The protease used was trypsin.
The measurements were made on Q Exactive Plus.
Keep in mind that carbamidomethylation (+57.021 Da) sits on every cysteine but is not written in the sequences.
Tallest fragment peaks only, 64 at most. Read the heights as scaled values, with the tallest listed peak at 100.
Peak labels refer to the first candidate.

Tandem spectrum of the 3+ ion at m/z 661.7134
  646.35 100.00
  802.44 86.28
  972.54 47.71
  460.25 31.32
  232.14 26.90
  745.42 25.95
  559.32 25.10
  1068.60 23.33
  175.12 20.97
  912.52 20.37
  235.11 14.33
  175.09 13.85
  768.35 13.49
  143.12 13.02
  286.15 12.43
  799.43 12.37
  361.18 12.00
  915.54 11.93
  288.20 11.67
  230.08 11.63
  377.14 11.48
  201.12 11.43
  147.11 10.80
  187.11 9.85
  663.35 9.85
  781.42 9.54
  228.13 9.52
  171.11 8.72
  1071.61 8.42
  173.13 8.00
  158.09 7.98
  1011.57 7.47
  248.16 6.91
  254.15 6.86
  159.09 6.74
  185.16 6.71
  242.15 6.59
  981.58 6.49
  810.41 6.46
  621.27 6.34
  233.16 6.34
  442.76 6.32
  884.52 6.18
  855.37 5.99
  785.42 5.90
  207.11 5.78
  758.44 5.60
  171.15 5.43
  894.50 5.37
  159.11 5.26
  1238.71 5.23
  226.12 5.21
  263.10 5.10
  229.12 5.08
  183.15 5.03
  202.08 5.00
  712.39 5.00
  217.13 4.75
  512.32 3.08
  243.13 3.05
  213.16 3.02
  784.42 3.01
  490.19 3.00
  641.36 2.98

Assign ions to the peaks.
143.12: internal GL-CO, 158.09: y1-NH3, 159.11: internal VS-CO, 171.11: internal GL, 173.13: internal SL-CO, 175.12: y1, 185.16: internal LV-CO, 187.11: internal VS, 201.12: internal SL, 213.16: internal LV, 228.13: internal NL, 229.12: internal VE, 232.14: y2, 243.13: internal LE, 361.18: y3, 460.25: y4, 512.32: b5, 559.32: y5, 641.36: b6, 646.35: y6, 712.39: b7, 745.42: y7, 781.42: b8-H2O, 784.42: y8-H2O, 785.42: y8-NH3, 799.43: b8, 802.44: y8, 884.52: a9, 894.50: b9-H2O, 912.52: b9, 972.54: y10, 1011.57: b10, 1068.60: b11, 1071.61: y11, 1238.71: b13

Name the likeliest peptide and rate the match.
VKGNLEASLVGLGVSVVEGR
Confidence: high, 99%
Could also be: none

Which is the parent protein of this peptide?
FAD/NAD(P)-binding domain-containing protein (PTTT1_LOCUS20566, A0A8J9TKW6), residues 158 to 177.

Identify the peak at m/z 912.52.
The annotation at m/z 912.52 is b9, which stands for the first 9 residues (VKGNLEASL), charge 1+.

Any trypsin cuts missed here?
1 (after K2).